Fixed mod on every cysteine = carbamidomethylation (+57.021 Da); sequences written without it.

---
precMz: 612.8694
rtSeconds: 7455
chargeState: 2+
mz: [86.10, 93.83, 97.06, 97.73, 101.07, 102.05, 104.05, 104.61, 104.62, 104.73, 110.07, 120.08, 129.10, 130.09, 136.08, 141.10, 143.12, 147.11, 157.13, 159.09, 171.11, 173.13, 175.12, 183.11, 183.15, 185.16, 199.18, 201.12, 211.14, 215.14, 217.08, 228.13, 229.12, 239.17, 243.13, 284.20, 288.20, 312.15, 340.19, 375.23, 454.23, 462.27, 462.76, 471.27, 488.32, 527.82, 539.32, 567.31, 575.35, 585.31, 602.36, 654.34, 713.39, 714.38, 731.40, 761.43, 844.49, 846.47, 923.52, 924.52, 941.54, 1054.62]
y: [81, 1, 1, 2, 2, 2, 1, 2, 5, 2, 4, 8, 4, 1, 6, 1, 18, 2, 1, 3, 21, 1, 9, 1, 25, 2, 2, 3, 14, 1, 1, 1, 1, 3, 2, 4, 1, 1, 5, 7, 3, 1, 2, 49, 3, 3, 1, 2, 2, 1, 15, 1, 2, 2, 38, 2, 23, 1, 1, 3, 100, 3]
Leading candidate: GIIPLENLSIR (0.99)
Mods: none; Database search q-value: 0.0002; Order taken from the database: G1-I2
Explained peaks: imm(L/I) (86.10), imm(E) (102.05), a2 (143.12), b2 (171.11), internal LS-28 (173.13), y1 (175.12), internal LS-18 (183.11), internal IP-28 (183.15), internal LS (201.12), internal IP (211.14), internal LE-28 (215.14), internal NL (228.13), internal LE (243.13), b3 (284.20), y2 (288.20), internal PLE (340.19), y3 (375.23), internal PLEN (454.23), y8-18^2 (462.27), y8-17^2 (462.76), y8^2 (471.27), y4 (488.32), y9^2 (527.82), internal PLENL (567.31), y10-18^2 (575.35), y5 (602.36), internal PLENLS (654.34), y6-18 (713.39), y6-17 (714.38), y6 (731.40), y7 (844.49), y8-18 (923.52), y8-17 (924.52), y8 (941.54), y9 (1054.62)

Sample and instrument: The specimen is from Mus musculus. Conditions of this sample: material: whole brain; genotype: wild type (Grb2 fl/fl control). The digest was prepared with trypsin. These are HCD spectra acquired on Q Exactive Plus.